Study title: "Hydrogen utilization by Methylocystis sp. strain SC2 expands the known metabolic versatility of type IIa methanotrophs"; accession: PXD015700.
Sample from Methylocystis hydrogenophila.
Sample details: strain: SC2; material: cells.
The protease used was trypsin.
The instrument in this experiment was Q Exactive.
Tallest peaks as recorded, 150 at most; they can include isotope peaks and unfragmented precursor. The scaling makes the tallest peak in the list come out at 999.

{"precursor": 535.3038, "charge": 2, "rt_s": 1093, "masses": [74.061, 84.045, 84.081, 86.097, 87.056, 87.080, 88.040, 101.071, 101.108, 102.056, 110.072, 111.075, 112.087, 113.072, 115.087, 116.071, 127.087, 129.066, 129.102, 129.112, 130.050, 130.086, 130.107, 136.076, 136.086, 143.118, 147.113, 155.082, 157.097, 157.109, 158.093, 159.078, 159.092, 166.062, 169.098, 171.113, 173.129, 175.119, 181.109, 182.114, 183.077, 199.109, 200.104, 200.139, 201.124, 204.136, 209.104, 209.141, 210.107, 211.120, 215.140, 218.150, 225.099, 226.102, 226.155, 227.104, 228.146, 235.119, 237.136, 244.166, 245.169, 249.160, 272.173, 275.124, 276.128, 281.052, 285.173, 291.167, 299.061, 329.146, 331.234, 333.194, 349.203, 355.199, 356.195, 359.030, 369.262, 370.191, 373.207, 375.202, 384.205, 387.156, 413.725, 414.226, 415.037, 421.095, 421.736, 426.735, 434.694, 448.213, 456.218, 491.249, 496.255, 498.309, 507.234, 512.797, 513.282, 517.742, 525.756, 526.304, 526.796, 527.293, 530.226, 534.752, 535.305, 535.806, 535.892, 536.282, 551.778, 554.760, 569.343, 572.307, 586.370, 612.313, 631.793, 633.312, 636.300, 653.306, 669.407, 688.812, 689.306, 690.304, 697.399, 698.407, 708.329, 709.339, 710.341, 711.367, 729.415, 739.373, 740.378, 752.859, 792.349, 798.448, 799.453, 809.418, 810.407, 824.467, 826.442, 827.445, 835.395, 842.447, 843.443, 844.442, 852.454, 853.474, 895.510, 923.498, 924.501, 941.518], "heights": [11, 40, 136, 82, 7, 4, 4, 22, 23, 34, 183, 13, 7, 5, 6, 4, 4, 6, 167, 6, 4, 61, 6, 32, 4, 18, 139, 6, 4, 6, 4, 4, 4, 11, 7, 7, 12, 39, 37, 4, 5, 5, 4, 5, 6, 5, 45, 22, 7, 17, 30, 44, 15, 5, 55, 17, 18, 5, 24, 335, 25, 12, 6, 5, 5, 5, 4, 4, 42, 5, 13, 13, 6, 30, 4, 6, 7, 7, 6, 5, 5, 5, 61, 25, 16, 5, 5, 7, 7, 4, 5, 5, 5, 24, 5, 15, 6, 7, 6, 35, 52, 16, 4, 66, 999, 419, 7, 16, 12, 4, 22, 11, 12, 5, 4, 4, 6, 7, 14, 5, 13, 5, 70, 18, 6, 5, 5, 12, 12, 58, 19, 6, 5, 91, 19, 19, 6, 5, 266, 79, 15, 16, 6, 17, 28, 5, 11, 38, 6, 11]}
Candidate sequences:
1) ARPTSPELAK | 95%
Modified residues: none; Monoisotopic mass: 1068.5928 Da; Precursor error: +0.3 ppm; Bonds covered: 6 of 9; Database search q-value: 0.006; From protein: Transposase (F7D13_09600, A0ABX6EHZ7); Position in protein: 108-117; Observed mass: 1068.593 Da; Residues whose order the peaks leave open: A1-R2, T4-S5, P6-E7
Matched peaks: 147.11 = y(1) +K | 218.15 = y(2) +A | 331.23 = y(3) +L | 373.21 = y(7)(2+) | 842.45 = y(8) +P | 421.74 = y(8)(2+) | 228.15 = b(2) +AR | 513.28 = b(5) +PTS | 739.37 = b(7) +PE | 370.19 = b(7)(2+) | 852.45 = b(8) +L | 426.74 = b(8)(2+) | 923.50 = b(9) +A | 129.10 = y(1)-H2O | 130.09 = y(1)-NH3 | 200.14 = y(2)-H2O | 201.12 = y(2)-NH3 | 824.47 = y(8)-H2O | 211.12 = b(2)-NH3 | 496.26 = b(5)-NH3 | 526.30 = precursor-H2O(2+) | 526.80 = precursor-NH3(2+) | 535.31 = precursor(2+) | 74.06 = imm T | 84.05 = imm E-H2O | 84.08 = imm K-NH3 | 86.10 = imm L/I | 101.11 = imm K | 102.06 = imm E | 112.09 = imm R-NH3 | 129.11 = imm R | 527.29 = precursor-NH3(2+) M+1 | 535.81 = precursor(2+) M+1 | 740.38 = b(7) M+1 | 924.50 = b(9) M+1